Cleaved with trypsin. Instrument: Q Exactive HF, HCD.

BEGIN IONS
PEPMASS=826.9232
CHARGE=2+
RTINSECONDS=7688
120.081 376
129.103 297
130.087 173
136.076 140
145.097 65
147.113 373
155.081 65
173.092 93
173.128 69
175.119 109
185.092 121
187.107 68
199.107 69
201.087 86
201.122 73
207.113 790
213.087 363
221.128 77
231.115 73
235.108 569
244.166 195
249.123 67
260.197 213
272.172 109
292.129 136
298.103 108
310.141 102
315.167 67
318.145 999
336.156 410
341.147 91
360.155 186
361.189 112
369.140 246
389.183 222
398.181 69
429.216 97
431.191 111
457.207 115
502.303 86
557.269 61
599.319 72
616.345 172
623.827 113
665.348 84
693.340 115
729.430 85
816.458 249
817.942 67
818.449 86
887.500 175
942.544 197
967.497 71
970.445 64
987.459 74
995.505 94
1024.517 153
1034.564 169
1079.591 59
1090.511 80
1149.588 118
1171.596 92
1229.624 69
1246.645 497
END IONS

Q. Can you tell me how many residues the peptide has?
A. The peptide has 15 residues.

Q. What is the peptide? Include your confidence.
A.
- SFTAPDFASLNNQIK: very strong, 99%

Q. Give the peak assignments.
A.
imm(F)	120.08
y1-H2O	129.10
y1-NH3	130.09
int(TA-CO)	145.10
y1	147.11
int(TA-H2O)	155.08
int(TA)	173.09
int(SL-CO)	173.13
int(PD-CO)	185.09
int(SL)	201.12
a2	207.11
int(PD)	213.09
int(FT-CO)	221.13
int(FT-H2O)	231.12
b2	235.11
int(FT)	249.12
y2	260.20
int(SLN)	315.17
b3-H2O	318.15
b3	336.16
int(PDF)	360.16
b4-H2O	389.18
int(APDF)	431.19
y4	502.30
y5-NH3	599.32
y5	616.35
y11++	623.83
y6	729.43
y7	816.46
y8	887.50
y9	1034.56
y10	1149.59
y11-NH3	1229.62
y11	1246.65

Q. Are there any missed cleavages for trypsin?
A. It has none.

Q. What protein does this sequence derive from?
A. Protein irg-7 (irg-7, A0A131MBU3, Caenorhabditis elegans), residues 2183 to 2197.

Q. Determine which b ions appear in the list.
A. b2 and b3.

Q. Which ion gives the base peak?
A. m/z 318.145 is identified as b3-H2O, representing the first 3 residues (SFT), charge 1+ after loss of water.